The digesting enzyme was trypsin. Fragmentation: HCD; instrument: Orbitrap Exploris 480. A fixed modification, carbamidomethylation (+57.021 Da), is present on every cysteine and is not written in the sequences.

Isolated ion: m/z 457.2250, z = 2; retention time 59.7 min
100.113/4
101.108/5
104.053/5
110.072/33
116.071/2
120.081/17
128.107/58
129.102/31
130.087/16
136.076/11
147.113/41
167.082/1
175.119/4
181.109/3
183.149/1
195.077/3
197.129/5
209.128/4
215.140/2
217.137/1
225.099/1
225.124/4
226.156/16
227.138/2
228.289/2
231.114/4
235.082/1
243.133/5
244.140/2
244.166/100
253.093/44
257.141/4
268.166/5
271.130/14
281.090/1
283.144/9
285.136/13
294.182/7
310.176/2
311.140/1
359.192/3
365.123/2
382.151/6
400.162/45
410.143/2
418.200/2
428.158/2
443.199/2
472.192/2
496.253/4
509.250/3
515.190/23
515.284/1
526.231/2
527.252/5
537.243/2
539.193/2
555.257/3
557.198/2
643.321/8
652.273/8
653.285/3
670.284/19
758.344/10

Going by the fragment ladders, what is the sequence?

The 2+ precursor ion, m/z 457.2250, has neutral mass 912.435 Da.

y-ion ladder, read starting at the C-terminus, from H2O plus a proton (19.018):
y1 147.113: +128.095 = K
y2 244.166: +97.053 = P
y3 359.192: +115.026 = D
y4 496.253: +137.061 = H
y5 643.321: +147.068 = F
y6 758.344: +115.023 = D
Step from the final y ion to the whole peptide (MH+): 155.10 = L/I with the terminal +42.01

The b-ion series, read from the N-terminus, with a start of 1.007 (one proton):
b? 271.130: +270.123 = residues not identified by this step
b? 418.200: +147.070 = F
b? 555.257: +137.057 = H
b? 670.284: +115.027 = D
MH+ minus water minus the last b ion: 225.15 = a gap that may be K + P (this step gives no order)

The matched peptide reads [Acetyl]-IDFHDPK and has a calculated mass of 912.434 Da. Note that the steps do not separate L from I.

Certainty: high, 90%
What each peak is: 101.11 -> K immonium; 110.07 -> H immonium; 120.08 -> F immonium; 128.11 -> a1+; 129.10 -> y1-H2O+; 130.09 -> y1-NH3+; 147.11 -> y1+; 225.10 -> internal HD-CO; 226.16 -> y2-H2O+; 227.14 -> y2-NH3+; 243.13 -> a2+; 244.17 -> y2+; 253.09 -> internal HD; 257.14 -> internal FH-CO; 271.13 -> b2+; 285.14 -> internal FH; 359.19 -> y3+; 400.16 -> internal DFH; 418.20 -> b3+; 496.25 -> y4+; 515.19 -> internal DFHD; 537.24 -> b4-H2O+; 555.26 -> b4+; 643.32 -> y5+; 652.27 -> b5-H2O+; 670.28 -> b5+; 758.34 -> y6+